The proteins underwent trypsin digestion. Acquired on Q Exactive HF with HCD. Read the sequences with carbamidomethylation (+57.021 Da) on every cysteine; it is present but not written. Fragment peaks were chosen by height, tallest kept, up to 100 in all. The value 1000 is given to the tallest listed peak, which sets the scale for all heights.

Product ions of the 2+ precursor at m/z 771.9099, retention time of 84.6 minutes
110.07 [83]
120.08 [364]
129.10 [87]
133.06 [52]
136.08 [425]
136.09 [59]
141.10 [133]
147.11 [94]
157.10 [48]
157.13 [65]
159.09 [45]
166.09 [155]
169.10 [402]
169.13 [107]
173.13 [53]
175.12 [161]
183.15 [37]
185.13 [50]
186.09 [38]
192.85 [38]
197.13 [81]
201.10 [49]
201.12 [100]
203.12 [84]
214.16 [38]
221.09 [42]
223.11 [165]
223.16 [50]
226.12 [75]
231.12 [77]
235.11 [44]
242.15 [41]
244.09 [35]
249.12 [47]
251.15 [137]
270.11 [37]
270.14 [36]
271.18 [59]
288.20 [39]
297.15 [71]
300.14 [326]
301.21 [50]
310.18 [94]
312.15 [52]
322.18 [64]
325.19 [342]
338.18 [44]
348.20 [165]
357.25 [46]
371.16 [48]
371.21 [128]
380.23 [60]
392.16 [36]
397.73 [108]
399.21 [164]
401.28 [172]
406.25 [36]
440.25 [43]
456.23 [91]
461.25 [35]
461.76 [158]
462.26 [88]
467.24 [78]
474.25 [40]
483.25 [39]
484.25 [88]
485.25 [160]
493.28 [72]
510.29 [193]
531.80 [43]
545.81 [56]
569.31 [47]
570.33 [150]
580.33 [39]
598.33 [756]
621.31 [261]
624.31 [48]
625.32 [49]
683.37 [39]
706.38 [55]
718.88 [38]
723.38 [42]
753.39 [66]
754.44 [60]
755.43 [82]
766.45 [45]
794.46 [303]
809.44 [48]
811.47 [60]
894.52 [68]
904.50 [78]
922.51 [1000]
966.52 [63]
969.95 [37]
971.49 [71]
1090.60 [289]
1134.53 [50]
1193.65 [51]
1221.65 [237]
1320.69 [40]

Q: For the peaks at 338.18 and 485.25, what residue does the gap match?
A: The separation is 147.07, consistent with phenylalanine (F) at residue mass 147.07.

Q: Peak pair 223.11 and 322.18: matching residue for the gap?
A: A residue mass of 99.07, that of valine (V), matches the observed gap of 99.07.

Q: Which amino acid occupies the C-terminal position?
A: Phenylalanine, i.e. F.

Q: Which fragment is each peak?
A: 110.07: imm(H), 120.08: imm(F), 129.10: int. VG-CO, 141.10: int. PA-CO, 157.10: int. VG, 166.09: y1, 169.10: int. PA, 169.13: int. PV-CO, 173.13: int. LS-CO, 197.13: int. PV, 201.12: int. LS, 203.12: int. MV-CO, 223.11: y2, 223.16: a2, 226.12: int. QP, 231.12: int. MV, 235.11: int. SF, 251.15: b2, 297.15: int. QPA, 300.14: int. PAM, 322.18: y3, 325.19: int. PVQ, 338.18: b3, 397.73: b7²⁺, 399.21: int. PAMV, 456.23: int. PAMVG, 461.76: b8²⁺, 467.24: b4-H2O, 485.25: b4, 493.28: int. PVQPA, 510.29: b9²⁺, 545.81: b10²⁺, 580.33: b5-H2O, 598.33: b5, 621.31: y6, 794.46: b7, 894.52: a8, 904.50: b8-H2O, 922.51: b8, 1090.60: b10, 1193.65: a11, 1221.65: b11

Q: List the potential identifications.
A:
#1 HLSFLPVQPAMVGF (99%)

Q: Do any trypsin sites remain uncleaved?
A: None were missed.

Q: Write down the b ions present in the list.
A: b2, b3, b4, b5, b7, b8, b9, b10 and b11.

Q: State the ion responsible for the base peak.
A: m/z 922.51: b8, the first 8 residues (HLSFLPVQ), charge 1+.

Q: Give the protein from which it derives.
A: Pullulanase, type I (pulA, D8DXY8), residues 544 to 557.